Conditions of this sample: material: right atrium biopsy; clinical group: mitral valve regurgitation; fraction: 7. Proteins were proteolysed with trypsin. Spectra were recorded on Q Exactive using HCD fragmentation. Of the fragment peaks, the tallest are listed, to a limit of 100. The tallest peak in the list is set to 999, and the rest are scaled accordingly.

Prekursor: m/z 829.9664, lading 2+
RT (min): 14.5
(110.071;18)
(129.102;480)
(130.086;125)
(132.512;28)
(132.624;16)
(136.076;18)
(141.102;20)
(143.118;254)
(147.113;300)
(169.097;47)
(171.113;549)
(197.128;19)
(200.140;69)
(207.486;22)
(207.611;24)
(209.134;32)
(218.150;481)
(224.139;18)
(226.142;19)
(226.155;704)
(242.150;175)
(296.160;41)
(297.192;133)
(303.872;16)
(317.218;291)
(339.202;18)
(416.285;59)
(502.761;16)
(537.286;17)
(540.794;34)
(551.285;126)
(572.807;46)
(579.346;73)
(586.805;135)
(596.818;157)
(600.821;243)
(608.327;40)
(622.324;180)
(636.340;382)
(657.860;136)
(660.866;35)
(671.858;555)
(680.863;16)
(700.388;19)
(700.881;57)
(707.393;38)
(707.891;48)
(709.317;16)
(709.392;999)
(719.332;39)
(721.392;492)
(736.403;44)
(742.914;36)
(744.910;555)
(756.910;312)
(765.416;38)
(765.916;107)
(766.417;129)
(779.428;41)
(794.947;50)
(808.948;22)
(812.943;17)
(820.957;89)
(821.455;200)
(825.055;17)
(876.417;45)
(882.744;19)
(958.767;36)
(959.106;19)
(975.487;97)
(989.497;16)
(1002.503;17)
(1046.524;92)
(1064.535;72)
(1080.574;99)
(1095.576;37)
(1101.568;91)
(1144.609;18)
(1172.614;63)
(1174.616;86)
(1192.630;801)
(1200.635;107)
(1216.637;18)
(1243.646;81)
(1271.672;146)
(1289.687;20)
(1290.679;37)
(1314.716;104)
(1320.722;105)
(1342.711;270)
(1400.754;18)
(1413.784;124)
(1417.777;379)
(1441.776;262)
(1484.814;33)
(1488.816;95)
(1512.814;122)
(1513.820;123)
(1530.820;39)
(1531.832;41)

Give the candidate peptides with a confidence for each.
AVAPKPSSRGEYVVAK, probability 0.99

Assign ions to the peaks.
y1-H2O at 129.102, y1-NH3 at 130.086, immonium Y at 136.076, AP-CO internal at 141.102, a2 at 143.118, y1 at 147.113, AP internal at 169.097, b2 at 171.113, y2-H2O at 200.140, y2 at 218.150, b3-H2O at 224.139, PK internal at 226.155, b3 at 242.150, APK internal at 297.192, y3 at 317.218, b4 at 339.202, y4 at 416.285, b11²⁺ at 540.794, y5 at 579.346, y11²⁺ at 596.818, b12²⁺ at 622.324, y12²⁺ at 660.866, b13²⁺ at 671.858, y13-H2O²⁺ at 700.388, y13-NH3²⁺ at 700.881, y13²⁺ at 709.392, b14²⁺ at 721.392, y14-NH3²⁺ at 736.403, y14²⁺ at 744.910, b15²⁺ at 756.910, y7 at 765.416, p-H2O²⁺ at 820.957, p-NH3²⁺ at 821.455, b11 at 1080.574, y10 at 1095.576, y11-H2O at 1174.616, y11 at 1192.630, b12 at 1243.646, a13 at 1314.716, y12 at 1320.722, b13 at 1342.711, y13-NH3 at 1400.754, a14 at 1413.784, y13 at 1417.777, b14 at 1441.776, a15 at 1484.814, y14 at 1488.816, b15 at 1512.814, b15 13C at 1513.820

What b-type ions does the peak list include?
b2, b3, b4, b11, b12, b13, b14 and b15.

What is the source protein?
NADH dehydrogenase [ubiquinone] iron-sulfur protein 7, mitochondrial (NDUFS7, O75251), residues 51 to 66.